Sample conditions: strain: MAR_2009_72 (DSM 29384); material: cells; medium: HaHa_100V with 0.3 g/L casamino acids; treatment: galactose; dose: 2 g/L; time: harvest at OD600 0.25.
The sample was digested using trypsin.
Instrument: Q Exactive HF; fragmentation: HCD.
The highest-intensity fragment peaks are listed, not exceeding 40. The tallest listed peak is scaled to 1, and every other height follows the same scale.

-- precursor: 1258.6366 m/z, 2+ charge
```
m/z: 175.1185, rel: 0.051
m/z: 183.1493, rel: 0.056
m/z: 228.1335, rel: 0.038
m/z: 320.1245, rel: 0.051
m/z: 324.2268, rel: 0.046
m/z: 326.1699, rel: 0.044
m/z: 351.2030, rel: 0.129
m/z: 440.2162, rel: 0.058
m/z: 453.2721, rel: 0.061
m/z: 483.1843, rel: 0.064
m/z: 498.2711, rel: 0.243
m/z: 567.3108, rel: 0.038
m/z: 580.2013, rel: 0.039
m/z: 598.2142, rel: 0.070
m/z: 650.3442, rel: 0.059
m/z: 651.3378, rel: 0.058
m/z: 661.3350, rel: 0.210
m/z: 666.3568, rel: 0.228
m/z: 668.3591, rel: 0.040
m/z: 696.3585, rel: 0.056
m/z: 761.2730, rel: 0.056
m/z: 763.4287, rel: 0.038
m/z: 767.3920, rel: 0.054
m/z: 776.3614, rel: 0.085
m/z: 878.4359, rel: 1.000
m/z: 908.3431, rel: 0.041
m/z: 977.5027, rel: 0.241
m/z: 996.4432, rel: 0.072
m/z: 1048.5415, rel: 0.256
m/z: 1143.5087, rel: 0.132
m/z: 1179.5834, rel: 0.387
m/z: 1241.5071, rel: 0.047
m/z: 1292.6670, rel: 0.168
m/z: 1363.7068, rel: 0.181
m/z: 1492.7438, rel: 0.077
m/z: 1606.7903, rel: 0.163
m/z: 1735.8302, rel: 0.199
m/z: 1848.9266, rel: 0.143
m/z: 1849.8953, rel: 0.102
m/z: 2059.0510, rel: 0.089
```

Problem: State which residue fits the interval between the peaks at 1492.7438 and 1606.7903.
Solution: The interval measures 114.0465 and matches asparagine (N), residue mass 114.0429.

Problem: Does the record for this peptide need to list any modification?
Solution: No, there is none to report.

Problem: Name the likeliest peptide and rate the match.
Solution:
1. ETLNPILENEAIMAVPDQYSIR [99%]

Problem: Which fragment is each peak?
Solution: 878.4359 y7; 1179.5834 y10; 1048.5415 y9; 977.5027 y8; 666.3568 y5; 1735.8302 y15; 1363.7068 y12; 1292.6670 y11; 1606.7903 y14; 1848.9266 y16; 2059.0510 y18; 1492.7438 y13; 453.2721 int PILE; 650.3442 b6-H2O; 440.2162 b4-H2O; 651.3378 b6-NH3; 696.3585 int PILENE; 175.1185 y1; 324.2268 int PIL; 326.1699 b3-H2O; 668.3591 b6; 228.1335 int LN; 763.4287 b7-H2O; 567.3108 int PILEN

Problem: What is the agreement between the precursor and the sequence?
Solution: The error is -1.7 ppm relative to the theoretical m/z of 1258.6387.

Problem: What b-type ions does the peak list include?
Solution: b6.

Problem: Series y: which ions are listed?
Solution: y1, y5, y7, y8, y9, y10, y11, y12, y13, y14, y15, y16 and y18.

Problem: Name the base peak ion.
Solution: m/z 878.4359: y7, the last 7 residues (PDQYSIR), charge 1+.